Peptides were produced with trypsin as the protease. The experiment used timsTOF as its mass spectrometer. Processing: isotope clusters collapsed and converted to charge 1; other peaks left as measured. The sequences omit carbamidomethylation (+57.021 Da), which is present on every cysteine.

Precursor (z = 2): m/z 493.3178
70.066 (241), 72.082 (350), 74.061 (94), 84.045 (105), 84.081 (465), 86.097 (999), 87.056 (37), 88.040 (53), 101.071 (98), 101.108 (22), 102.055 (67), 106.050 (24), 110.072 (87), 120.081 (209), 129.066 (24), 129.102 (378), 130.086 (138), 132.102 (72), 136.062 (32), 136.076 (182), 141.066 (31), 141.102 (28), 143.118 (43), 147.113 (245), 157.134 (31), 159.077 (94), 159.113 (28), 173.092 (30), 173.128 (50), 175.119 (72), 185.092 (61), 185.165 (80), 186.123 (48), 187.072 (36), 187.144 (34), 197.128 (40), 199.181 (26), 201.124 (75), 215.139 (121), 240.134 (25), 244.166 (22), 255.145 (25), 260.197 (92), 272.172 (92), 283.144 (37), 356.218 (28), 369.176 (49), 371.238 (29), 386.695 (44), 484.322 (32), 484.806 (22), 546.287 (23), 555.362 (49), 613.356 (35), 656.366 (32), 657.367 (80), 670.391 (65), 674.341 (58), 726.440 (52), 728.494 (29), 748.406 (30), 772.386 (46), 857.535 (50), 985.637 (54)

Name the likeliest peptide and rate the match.
- KEEILLIK	99%

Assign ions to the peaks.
{"y1 +K": 147.113, "y2 +I": 260.197, "y6": 728.494, "y7 +E": 857.535, "b5": 613.356, "b6 +L": 726.440, "y1-H2O": 129.102, "y1-NH3": 130.086, "b2-H2O": 240.134, "b3-H2O": 369.176, "a1": 101.108, "precursor-NH3²⁺": 484.806, "EIL internal": 356.218, "imm(E-H2O)": 84.045, "imm(K-NH3)": 84.081, "imm(L/I)": 86.097, "imm(E)": 102.055}